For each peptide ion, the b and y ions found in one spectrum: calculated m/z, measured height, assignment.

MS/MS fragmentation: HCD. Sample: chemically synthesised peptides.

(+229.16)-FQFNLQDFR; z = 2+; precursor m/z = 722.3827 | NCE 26
175.119|0.06 y1
322.187|1.00 y2
377.239|0.08 b1
437.214|0.02 y3
505.297|0.06 b2
565.273|0.01 y4
652.366|0.04 b3
678.357|0.01 y5
766.409|0.06 b4
879.493|0.06 b5
939.468|0.04 y7
1007.551|0.06 b6
1067.527|0.07 y8
1122.578|0.78 b7
1269.646|0.04 b8

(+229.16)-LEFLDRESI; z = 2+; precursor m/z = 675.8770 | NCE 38
132.102|0.15 y1
219.134|0.30 y2
343.254|0.45 b1
472.297|0.65 b2
502.292|0.50 b6++
504.278|1.00 y4
566.814|0.25 b7++
610.330|0.25 b8++
732.449|0.40 b4
847.476|0.60 b5
879.457|0.25 y7
1008.500|0.30 y8

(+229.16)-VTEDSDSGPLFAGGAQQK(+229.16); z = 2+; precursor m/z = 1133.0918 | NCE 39
329.239|0.81 b1
376.276|0.69 y1
430.286|0.29 b2
504.334|0.44 y2
559.329|0.28 b3
632.393|0.34 y3
674.356|1.00 b4
703.430|0.19 y4
760.451|0.27 y5
761.388|0.14 b5
817.473|0.65 y6
876.415|0.89 b6
888.510|0.50 y7
963.447|0.21 b7
1020.468|0.38 b8
1035.578|0.32 y8
1117.521|0.08 b9
1148.662|0.04 y9
1230.605|0.29 b10
1245.715|0.17 y10
1302.737|0.13 y11
1377.674|0.16 b11
1389.769|0.21 y12
1448.711|0.09 b12
1504.796|0.04 y13
1505.732|0.03 b13
1562.754|0.04 b14
1591.828|0.08 y14

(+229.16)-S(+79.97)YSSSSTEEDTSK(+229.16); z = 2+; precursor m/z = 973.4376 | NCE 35
376.276|0.36 y1
397.169|0.31 b1
463.308|0.28 y2
564.355|1.00 y3
647.264|0.03 b3
679.382|0.29 y4
808.425|0.24 y5
937.468|0.18 y6
1038.515|0.15 y7
1125.547|0.18 y8
1212.579|0.14 y9
1267.493|0.04 b9
1299.611|0.15 y10
1382.520|0.04 b10
1386.643|0.16 y11
1549.707|0.13 y12

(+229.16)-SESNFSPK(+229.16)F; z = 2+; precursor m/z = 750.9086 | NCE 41
317.202|0.27 b1
446.245|0.43 b2
523.344|0.14 y2
533.277|0.27 b3
620.397|1.00 y3
647.320|0.85 b4
668.369|0.08 b8++
707.429|0.38 y4
794.388|0.55 b5
854.497|0.11 y5
881.420|0.50 b6
968.540|0.05 y6
978.473|0.02 b7
1055.572|0.07 y7
1184.615|0.04 y8

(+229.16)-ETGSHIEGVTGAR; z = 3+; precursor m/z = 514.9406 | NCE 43
175.119|0.30 y1
246.156|0.03 y2
303.178|0.06 y3
359.213|0.28 b1
371.190|0.10 b5++
404.225|0.10 y4
427.732|0.01 b6++
460.260|0.19 b2
492.253|0.01 b7++
503.294|0.04 y5
517.282|0.53 b3
520.764|0.02 b8++
560.315|0.33 y6
604.314|1.00 b4
689.358|0.33 y7
741.373|0.10 b5
802.442|0.12 y8

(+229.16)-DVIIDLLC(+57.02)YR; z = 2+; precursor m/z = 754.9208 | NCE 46
175.119|0.42 y1
338.182|0.13 y2
345.197|1.00 b1
444.266|0.57 b2
498.213|0.08 y3
557.350|0.55 b3
611.297|0.06 y4
670.434|0.12 b4
724.381|0.48 y5
785.461|0.89 b5
839.408|0.05 y6
898.545|0.11 b6
952.492|0.03 y7
1011.629|0.01 b7
1065.576|0.04 y8
1164.645|0.08 y9
1334.723|0.01 b9

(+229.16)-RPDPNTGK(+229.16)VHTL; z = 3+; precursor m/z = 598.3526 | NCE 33
233.150|0.01 y2
299.679|0.36 b3++
370.208|0.01 y3
386.271|0.01 b1
598.351|1.00 b3
662.891|0.01 b8++
704.393|0.01 y11++
712.425|0.01 b9++
780.954|0.01 b10++
809.447|0.01 b5
1195.700|0.06 y9

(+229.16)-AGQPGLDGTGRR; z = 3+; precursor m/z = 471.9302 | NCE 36
175.119|0.60 y1
245.148|0.02 y4++
273.659|1.00 y5++
301.207|0.04 b1
331.172|0.10 y6++
358.229|0.14 b2
388.242|0.03 y3
464.752|0.14 y9++
486.287|0.78 b3
546.311|0.16 y5
557.292|0.08 y11++
620.336|0.09 b11++
640.362|0.38 b5
661.338|0.10 y6
753.446|0.03 b6
868.473|0.28 b7

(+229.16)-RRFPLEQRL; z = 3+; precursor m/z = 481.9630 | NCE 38
132.102|0.26 y1
193.639|0.06 b1++
271.690|0.41 b2++
288.203|0.06 y2
345.224|0.14 b3++
378.224|0.11 y6++
386.271|0.14 b1
416.262|0.88 y3
450.292|0.13 b5++
514.814|1.00 b6++
529.809|0.09 y8++
545.304|0.47 y4
578.843|0.82 b7++
658.388|0.32 y5
755.441|0.60 y6
902.509|0.25 y7

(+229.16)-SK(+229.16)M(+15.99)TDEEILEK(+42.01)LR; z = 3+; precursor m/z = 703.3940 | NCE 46
175.119|1.00 y1
288.203|0.16 y2
317.202|0.32 b1
337.734|0.11 b2++
458.309|0.43 y3
519.289|0.06 b5++
583.810|0.05 b6++
587.351|0.18 y4
648.331|0.09 b7++
700.435|0.20 y5
813.519|0.16 y6
942.562|0.12 y7
1071.604|0.23 y8
1186.631|0.22 y9
1287.679|0.05 y10
1295.655|0.02 b7

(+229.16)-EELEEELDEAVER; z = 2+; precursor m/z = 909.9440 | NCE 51
175.119|0.94 y1
304.162|0.11 y2
359.213|0.75 b1
403.230|0.05 y3
416.214|0.01 y7++
474.267|0.18 y4
488.255|1.00 b2
601.339|0.43 b3
603.310|0.18 y5
718.337|0.01 y6
730.382|0.53 b4
831.421|0.15 y7
859.425|0.32 b5
960.463|0.07 y8
988.467|0.16 b6
1216.578|0.04 b8

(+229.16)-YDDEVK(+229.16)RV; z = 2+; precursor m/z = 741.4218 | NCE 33
274.187|0.05 y2
365.760|0.05 y4++
393.234|0.13 b1
430.282|0.35 y5++
487.795|0.67 y6++
508.260|0.62 b2
545.309|0.08 y7++
623.287|0.86 b3
631.445|0.05 y3
682.882|1.00 b7++
730.514|0.21 y4
752.330|0.21 b4
851.398|0.05 b5
859.556|0.55 y5
974.583|0.40 y6
1089.610|0.11 y7

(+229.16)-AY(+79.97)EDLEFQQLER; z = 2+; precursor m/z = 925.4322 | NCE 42
175.119|1.00 y1
301.207|0.56 b1
304.162|0.15 y2
417.246|0.16 y3
544.237|0.21 b2
545.304|0.11 y4
673.280|0.11 b3
788.307|0.98 b4
820.431|0.24 y6
901.391|0.26 b5
949.474|0.09 y7
1030.433|0.37 b6
1062.558|0.31 y8
1306.627|0.04 y10
1675.745|0.03 b11